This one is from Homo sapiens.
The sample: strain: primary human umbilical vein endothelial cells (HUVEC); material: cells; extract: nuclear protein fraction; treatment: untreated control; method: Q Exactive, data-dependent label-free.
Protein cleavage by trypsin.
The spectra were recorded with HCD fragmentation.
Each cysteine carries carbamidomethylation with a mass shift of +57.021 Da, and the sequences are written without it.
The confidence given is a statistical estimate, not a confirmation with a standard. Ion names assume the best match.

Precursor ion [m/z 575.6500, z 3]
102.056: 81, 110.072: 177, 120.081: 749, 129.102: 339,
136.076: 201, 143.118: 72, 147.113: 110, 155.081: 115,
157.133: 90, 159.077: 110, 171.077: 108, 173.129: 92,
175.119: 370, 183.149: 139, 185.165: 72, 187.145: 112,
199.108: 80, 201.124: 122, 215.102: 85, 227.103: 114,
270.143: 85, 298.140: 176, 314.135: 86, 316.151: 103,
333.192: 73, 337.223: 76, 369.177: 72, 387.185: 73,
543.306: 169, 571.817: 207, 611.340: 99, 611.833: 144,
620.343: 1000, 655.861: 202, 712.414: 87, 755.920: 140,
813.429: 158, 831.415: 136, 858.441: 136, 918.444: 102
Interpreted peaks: imm(E) at 102.06 | internal-PG at 155.08 | internal-GT at 159.08 | internal-SL-CO at 173.13 | y(1) at 175.12 | internal-SL at 201.12 | b(2) at 215.10 | internal-N(+0.98)SL-H2O at 298.14 | internal-N(+0.98)SL at 316.15 | internal-N(+0.98)SLA at 387.19 | y(10)^2 at 543.31 | y(11)^2 at 571.82 | y(12)-H2O^2 at 611.34 | y(12)-NH3^2 at 611.83 | y(12)^2 at 620.34 | y(13)^2 at 655.86 | y(15)^2 at 755.92 | y(16)^2 at 813.43 | y(8)-NH3 at 858.44
Interpretation: VN(+0.98)SLAPGPISGTEGLRR - near certain, 99%
Elemental formula: C73H125N23O25; Monoisotopic mass: 1723.9217 Da; Error: +3.7 ppm; Share of listed intensity explained: 54%; Bonds covered: 7 of 16; Organism: Homo sapiens; Neutral mass: 1723.928 Da